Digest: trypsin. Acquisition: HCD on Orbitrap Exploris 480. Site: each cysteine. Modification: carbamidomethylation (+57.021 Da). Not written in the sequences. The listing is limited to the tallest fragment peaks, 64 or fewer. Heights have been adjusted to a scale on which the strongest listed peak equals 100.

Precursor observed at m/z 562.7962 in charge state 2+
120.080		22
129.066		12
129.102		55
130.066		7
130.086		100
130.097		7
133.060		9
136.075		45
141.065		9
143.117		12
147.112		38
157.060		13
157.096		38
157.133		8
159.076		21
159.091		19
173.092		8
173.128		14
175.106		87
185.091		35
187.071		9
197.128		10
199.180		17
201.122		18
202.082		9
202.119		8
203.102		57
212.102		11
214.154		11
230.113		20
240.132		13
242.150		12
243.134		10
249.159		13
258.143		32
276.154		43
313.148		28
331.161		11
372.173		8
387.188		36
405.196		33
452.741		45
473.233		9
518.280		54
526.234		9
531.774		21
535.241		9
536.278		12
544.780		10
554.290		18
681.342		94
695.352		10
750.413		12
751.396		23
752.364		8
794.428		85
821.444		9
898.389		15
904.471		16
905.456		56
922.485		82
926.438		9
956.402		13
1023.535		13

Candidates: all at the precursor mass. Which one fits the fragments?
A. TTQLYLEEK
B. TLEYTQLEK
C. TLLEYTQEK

A = TTQLYLEEK.

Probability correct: 99%
Peak labels: y1-H2O (129.10) | y1-NH3 (130.09) | immonium Y (136.08) | y1 (147.11) | a2 (175.11) | b2-H2O (185.09) | TQ-CO internal (202.12) | b2 (203.10) | TQ-H2O internal (212.10) | QL-CO internal (214.15) | TQ internal (230.11) | QL internal (242.15) | LE internal (243.13) | y2-H2O (258.14) | y2 (276.15) | b3-H2O (313.15) | b3 (331.16) | LEE internal (372.17) | y3-H2O (387.19) | y3 (405.20) | y7-H2O(2+) (452.74) | y4 (518.28) | YLEE internal (535.24) | y5 (681.34) | y6 (794.43) | y7-H2O (904.47) | y7-NH3 (905.46) | y7 (922.49) | y8 (1023.54)